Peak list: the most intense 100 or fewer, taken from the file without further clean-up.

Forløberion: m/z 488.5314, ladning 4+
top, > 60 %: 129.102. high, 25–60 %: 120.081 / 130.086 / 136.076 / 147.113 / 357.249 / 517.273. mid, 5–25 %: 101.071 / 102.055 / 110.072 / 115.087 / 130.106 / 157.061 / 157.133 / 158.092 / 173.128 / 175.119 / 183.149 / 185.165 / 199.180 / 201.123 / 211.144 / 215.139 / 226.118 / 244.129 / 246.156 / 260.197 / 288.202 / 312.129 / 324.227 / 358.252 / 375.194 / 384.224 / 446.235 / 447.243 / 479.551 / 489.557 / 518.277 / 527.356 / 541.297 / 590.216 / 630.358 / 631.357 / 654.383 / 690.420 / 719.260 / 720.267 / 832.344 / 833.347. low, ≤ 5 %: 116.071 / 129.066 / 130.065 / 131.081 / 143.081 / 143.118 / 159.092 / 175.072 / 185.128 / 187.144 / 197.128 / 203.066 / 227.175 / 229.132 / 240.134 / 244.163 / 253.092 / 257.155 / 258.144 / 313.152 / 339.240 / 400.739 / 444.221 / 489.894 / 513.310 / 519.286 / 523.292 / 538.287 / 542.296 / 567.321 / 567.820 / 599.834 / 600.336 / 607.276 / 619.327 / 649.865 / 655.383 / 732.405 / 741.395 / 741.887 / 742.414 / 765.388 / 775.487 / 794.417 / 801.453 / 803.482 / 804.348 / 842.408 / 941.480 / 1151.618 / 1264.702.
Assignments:
mz,ion
147.113,y1
260.197,y2
357.249,y3
527.356,y5
690.420,y6
599.834,y10 2+
203.066,b2
541.297,b5
654.383,b6
567.321,b10 2+
741.395,b13 2+
129.102,y1-H2O
130.086,y1-NH3
339.240,y3-H2O
801.453,y7-NH3
313.152,b3-H2O
523.292,b5-H2O
175.072,a2
324.227,int. PLL
101.071,imm(Q)
110.072,imm(H)
136.076,imm(Y)
130.106,y1-H2O 13C
358.252,y3 13C
542.296,b5 13C
567.820,b10 2+ 13C
600.336,y10 2+ 13C
655.383,b6 13C
Proposed peptide: SDKPLLVKDHQYGLPIK - confident
Calculated mass: 1950.0938 Da
Precursor mass error: +1.4 ppm
Matched intensity: 41%
Bond coverage: 11 of 16
Taxon: Homo sapiens
Neutral mass: 1950.096 Da
Order not fixed by the main ion series: S1-D2, K3-L5, K8-H10

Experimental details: The analysed material came from Homo sapiens. Conditions of this sample: material: peripheral blood mononuclear cells; treatment: untreated control; extract: nuclear proteins; method: Q Exactive LC-MS/MS. Peptides were generated by digestion with trypsin. Fragmentation method: HCD.